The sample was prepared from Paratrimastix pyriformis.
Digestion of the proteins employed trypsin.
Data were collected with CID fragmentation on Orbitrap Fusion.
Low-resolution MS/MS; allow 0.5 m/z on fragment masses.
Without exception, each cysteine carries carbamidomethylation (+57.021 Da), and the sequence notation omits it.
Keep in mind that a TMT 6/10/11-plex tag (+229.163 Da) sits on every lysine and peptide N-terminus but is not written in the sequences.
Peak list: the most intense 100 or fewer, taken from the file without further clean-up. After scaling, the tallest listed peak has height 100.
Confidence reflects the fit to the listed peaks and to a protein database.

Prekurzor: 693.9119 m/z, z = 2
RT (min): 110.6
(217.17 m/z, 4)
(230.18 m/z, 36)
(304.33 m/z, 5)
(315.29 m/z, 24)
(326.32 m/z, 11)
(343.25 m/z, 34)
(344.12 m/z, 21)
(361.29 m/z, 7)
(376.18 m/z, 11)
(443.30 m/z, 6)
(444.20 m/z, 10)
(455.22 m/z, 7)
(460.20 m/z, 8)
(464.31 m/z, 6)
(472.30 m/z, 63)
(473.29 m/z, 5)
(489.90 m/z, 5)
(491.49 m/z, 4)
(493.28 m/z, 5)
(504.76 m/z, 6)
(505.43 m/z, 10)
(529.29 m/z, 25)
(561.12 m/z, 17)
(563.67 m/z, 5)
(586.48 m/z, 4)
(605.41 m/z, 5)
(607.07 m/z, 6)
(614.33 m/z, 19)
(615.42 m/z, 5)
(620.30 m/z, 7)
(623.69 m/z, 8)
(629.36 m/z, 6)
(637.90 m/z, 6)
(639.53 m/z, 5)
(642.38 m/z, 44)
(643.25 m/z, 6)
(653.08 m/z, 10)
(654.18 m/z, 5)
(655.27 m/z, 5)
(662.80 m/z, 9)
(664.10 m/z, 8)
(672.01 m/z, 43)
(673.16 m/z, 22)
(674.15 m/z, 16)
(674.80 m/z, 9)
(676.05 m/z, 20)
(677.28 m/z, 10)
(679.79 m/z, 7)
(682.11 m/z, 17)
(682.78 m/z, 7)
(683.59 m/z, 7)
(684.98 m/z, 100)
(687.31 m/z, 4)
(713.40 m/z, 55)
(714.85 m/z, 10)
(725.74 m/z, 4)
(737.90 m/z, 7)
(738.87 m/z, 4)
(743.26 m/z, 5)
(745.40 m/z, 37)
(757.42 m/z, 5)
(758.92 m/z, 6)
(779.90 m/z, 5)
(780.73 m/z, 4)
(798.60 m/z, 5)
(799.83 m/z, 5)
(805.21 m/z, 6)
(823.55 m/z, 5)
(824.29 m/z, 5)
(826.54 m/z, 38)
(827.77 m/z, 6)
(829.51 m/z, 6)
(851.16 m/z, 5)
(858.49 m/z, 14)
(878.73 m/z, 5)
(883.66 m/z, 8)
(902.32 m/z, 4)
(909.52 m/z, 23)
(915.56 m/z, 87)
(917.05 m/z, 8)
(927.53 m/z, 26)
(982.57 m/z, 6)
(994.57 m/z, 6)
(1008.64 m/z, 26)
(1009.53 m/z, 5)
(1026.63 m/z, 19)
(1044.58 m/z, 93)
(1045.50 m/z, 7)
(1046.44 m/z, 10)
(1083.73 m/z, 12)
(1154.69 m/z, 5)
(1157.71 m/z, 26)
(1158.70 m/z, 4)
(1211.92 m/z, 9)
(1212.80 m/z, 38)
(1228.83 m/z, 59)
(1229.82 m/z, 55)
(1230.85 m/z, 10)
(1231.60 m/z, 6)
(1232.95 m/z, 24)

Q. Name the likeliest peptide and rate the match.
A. IEGLALTVGER
Reliability: 99%

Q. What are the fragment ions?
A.
361.29 → y3+
460.20 → y4+
745.40 → y7+
858.49 → y8+
915.56 → y9+
1044.58 → y10+
343.25 → b1+
472.30 → b2+
529.29 → b3+
642.38 → b4+
713.40 → b5+
826.54 → b6+
927.53 → b7+
1026.63 → b8+
1083.73 → b9+
1212.80 → b10+
443.30 → y4-NH3+
909.52 → b7-H2O+
1008.64 → b8-H2O+
315.29 → a1+
444.20 → a2+
614.33 → a4+
684.98 → p-H2O++
473.29 → b2+ isotope
643.25 → b4+ isotope
1009.53 → b8-H2O+ isotope
1045.50 → y10+ isotope

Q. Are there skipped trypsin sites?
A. No site was missed.

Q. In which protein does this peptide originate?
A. DNA double-strand break repair Rad50 ATPase (PAPYR_7338, A0ABQ8UHA0), residues 575 to 585.

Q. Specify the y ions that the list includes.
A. y3, y4, y7, y8, y9 and y10.